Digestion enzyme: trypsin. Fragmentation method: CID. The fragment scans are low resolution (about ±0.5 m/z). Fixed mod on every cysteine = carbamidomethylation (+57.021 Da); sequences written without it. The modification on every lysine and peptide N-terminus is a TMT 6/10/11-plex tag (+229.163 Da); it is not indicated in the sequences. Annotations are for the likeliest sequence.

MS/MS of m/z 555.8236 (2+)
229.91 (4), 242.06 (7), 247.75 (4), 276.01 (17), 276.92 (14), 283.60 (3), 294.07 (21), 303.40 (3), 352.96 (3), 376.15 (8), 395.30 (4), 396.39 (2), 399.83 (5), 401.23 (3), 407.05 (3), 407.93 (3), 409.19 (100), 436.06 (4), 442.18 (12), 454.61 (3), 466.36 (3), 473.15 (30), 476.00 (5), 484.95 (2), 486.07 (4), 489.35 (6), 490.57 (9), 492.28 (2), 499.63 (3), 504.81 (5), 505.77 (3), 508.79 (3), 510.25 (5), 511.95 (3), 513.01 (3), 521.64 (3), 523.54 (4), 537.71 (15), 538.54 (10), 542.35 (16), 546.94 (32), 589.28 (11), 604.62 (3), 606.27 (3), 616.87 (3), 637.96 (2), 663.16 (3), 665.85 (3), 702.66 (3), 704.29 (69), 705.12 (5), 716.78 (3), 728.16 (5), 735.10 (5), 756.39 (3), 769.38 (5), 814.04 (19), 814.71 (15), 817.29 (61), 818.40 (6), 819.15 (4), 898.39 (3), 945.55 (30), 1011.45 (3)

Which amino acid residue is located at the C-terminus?
It is phenylalanine (F).

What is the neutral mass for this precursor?
From (m/z − 1.00728) × 2 we get 1109.633 Da.

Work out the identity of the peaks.
y2-H2O at 276.01 | y2 at 294.07 | y3 at 407.05 | b2 at 442.18 | precursor-H2O++ at 546.94 | b3 at 589.28 | b4 at 704.29 | b4 M+1 at 705.12 | b5 at 817.29 | b5 M+1 at 818.40 | b6 at 945.55

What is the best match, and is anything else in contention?
IVFDIQF (confidence 0.95)

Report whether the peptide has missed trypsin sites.
No missed cleavages.

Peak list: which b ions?
b2, b3, b4, b5 and b6.

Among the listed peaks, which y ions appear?
y2 and y3.

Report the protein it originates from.
Zinc transporter ZIP10 (SLC39A10, Q9ULF5), residues 825 to 831.